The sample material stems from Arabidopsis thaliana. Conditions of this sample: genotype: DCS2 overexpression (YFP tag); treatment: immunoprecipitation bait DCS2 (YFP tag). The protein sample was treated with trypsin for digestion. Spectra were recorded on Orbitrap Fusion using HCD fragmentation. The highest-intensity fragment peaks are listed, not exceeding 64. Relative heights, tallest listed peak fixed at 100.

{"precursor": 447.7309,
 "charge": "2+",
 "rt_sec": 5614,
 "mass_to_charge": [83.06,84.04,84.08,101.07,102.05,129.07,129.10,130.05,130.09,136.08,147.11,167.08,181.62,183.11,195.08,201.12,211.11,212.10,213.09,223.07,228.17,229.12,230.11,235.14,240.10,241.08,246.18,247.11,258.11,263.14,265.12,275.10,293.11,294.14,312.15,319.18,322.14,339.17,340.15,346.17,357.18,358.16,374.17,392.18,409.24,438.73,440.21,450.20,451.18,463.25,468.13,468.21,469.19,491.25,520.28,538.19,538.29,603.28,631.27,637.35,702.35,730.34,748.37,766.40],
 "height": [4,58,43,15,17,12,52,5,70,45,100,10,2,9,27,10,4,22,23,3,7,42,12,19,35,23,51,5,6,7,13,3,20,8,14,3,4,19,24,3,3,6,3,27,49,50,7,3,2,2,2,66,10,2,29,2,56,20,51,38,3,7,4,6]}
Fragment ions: {"imm(E-H2O)": 84.04, "imm(K-NH3)": 84.08, "a(1)": 101.07, "imm(E)": 102.05, "y(1)-H2O": 129.10, "y(1)-NH3": 130.09, "imm(Y)": 136.08, "y(1)": 147.11, "internal EV-CO": 201.12, "internal EV-H2O": 211.11, "y(2)-H2O": 228.17, "internal EV": 229.12, "a(2)": 230.11, "internal YV-CO": 235.14, "b(2)-H2O": 240.10, "b(2)-NH3": 241.08, "y(2)": 246.18, "b(2)": 258.11, "internal YV": 263.14, "internal EY-CO": 265.12, "internal EY-H2O": 275.10, "internal EY": 293.11, "y(5)^2": 319.18, "b(3)-H2O": 339.17, "b(3)-NH3": 340.15, "b(3)": 357.18, "internal EVE": 358.16, "internal VEY-H2O": 374.17, "internal VEY": 392.18, "y(3)": 409.24, "parent-H2O^2": 438.73, "b(4)-H2O": 468.21, "b(4)-NH3": 469.19, "internal VEYV": 491.25, "y(4)-H2O": 520.28, "y(4)": 538.29, "b(5)-H2O": 631.27, "y(5)": 637.35, "b(6)-H2O": 730.34, "y(6)": 766.40}
ID: QEVEYVK
ID confidence: firm
Modifications: none | Calculated mass: 893.4494 Da | Backbone bonds with an ion: 6 of 6